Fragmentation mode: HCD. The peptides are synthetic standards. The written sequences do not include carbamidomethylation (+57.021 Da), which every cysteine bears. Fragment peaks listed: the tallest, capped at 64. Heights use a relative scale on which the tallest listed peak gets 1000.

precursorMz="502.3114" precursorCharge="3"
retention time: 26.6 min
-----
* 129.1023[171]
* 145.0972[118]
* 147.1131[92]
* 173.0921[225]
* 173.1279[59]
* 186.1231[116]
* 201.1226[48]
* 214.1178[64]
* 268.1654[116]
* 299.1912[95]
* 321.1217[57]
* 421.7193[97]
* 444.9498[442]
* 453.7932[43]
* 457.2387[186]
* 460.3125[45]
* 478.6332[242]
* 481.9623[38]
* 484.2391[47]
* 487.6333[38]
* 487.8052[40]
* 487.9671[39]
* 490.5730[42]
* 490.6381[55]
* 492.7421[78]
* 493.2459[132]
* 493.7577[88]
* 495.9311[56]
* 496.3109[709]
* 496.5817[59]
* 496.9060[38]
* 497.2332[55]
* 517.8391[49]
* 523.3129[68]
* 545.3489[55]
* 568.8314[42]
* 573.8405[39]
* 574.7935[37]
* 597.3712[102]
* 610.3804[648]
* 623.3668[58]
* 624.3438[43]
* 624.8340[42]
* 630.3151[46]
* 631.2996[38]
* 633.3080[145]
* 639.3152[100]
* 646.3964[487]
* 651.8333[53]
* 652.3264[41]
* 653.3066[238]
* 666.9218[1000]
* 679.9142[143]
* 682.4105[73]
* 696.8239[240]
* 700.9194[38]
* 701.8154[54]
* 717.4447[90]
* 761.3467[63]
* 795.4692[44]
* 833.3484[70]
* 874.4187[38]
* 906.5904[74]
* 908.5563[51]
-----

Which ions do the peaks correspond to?
666.9218 (y12++), 496.3109 (p-H2O+++), 610.3804 (y11++), 444.9498 (y12+++), 478.6332 (y13+++), 173.0921 (b2), 129.1023 (y1-H2O), 679.9142 (b13++), 145.0972 (a2), 268.1654 (b3-H2O), 597.3712 (y5), 299.1912 (y5++), 147.1131 (y1), 717.4447 (y13++), 523.3129 (b10++), 173.1279 (internal-TV-CO), 623.3668 (b12++), 908.5563 (b9), 517.8391 (y9++), 201.1226 (internal-TV), 460.3125 (y4), 795.4692 (b8), 453.7932 (y8++), 573.8405 (b11++)

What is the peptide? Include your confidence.
ATLGQKPVIHTVLK
Confidence: 99%